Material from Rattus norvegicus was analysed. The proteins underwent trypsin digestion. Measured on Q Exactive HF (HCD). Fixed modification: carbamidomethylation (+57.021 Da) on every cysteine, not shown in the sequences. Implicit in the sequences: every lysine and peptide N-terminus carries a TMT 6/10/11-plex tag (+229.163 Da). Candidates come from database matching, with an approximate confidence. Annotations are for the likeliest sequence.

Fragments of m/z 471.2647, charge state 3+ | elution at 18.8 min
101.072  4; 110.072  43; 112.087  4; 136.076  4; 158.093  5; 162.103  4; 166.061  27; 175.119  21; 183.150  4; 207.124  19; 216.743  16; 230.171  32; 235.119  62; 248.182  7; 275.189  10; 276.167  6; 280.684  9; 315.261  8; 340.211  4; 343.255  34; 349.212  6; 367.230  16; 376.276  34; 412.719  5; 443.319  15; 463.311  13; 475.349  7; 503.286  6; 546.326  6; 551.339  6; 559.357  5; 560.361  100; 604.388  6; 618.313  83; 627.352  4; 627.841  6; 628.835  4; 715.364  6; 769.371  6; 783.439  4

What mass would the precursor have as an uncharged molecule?
Evaluating 3 × (m/z − 1.00728) gives 1410.772 Da.

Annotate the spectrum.
y1 +K = 376.276; y2 +S = 463.311; y3 +P = 560.361; y3²⁺ = 280.684; y4²⁺ +H = 349.212; b1 +L = 343.255; b2 +C = 503.286; b3 +D = 618.313; b4 +P = 715.364; y4-H2O²⁺ = 340.211; a1 = 315.261; internal-PH-CO = 207.124; internal-PH = 235.119; immonium H = 110.072; intact tag = 230.171

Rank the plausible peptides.
LCDPHPSK 0.99

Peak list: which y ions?
y1, y2, y3 and y4.

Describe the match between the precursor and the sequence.
Calc. m/z 471.2638, error +1.9 ppm.

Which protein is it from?
Ubiquitin-protein ligase E3A (Ube3a, A0ABK0L068), residues 80 to 87; the same sequence is also encoded elsewhere (other genes: 1).